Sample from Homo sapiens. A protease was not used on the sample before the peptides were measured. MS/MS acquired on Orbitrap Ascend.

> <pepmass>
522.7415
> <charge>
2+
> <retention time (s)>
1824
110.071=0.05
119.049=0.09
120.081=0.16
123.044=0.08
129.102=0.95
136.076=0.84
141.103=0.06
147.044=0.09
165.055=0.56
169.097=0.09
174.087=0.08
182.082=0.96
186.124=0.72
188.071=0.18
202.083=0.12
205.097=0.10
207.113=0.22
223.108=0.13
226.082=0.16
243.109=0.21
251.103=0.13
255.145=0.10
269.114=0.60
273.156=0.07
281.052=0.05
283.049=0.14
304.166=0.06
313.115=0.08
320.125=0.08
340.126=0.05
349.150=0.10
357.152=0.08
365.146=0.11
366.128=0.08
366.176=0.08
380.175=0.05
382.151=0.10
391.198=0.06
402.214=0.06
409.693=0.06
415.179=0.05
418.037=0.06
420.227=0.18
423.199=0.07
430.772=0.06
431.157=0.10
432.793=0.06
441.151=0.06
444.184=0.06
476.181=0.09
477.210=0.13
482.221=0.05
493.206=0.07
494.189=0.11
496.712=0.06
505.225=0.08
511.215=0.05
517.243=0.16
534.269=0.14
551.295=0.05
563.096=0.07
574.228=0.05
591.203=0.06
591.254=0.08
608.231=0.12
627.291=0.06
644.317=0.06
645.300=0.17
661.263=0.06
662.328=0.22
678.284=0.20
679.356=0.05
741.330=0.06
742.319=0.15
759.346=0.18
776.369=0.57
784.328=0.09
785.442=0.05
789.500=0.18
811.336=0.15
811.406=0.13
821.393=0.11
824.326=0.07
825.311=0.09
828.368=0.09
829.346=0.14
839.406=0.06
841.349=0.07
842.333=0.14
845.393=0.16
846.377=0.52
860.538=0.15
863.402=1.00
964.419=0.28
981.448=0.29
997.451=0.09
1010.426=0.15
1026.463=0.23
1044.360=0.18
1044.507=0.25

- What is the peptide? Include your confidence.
  GKSFNQNSY (0.99)

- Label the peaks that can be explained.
  120.081 immonium F, 136.076 immonium Y, 169.097 b2-NH3, 174.087 int. NS-CO, 182.082 y1, 186.124 b2, 202.083 int. NS, 243.109 int. NQ, 251.103 y2-H2O, 255.145 b3-H2O, 269.114 y2, 273.156 b3, 349.150 int. SFN, 357.152 int. NQN, 365.146 y3-H2O, 366.128 y3-NH3, 380.175 b7-NH3++, 402.214 b4-H2O, 420.227 b4, 423.199 b8-H2O++, 444.184 int. NQNS, 477.210 int. SFNQ, 493.206 y4-H2O, 494.189 y4-NH3, 511.215 y4, 517.243 b5-NH3, 534.269 b5, 608.231 y5-NH3, 644.317 b6-H2O, 645.300 b6-NH3, 662.328 b6, 759.346 b7-NH3, 776.369 b7, 841.349 y7-H2O, 842.333 y7-NH3, 845.393 b8-H2O, 846.377 b8-NH3, 863.402 b8